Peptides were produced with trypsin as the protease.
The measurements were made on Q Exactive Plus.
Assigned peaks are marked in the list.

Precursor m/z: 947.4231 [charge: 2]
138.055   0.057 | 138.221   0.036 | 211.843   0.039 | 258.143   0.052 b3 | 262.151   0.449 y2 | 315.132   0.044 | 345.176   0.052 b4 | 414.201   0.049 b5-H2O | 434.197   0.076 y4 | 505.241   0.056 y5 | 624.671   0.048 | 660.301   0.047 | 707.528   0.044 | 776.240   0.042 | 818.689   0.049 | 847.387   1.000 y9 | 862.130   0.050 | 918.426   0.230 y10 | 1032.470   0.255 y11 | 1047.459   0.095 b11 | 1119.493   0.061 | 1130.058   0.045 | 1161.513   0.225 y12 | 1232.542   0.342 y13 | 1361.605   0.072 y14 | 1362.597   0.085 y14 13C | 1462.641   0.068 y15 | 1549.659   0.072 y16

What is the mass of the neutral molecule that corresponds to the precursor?
1892.832 Da. Working: subtract the proton mass 1.00728 from the m/z, then multiply by 2.

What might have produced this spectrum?
1. TGVSSTEAENAPSSAAGDSR (99%)

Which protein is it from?
Uncharacterized protein (TGGT1_230580, S7V2V9), residues 594 to 613.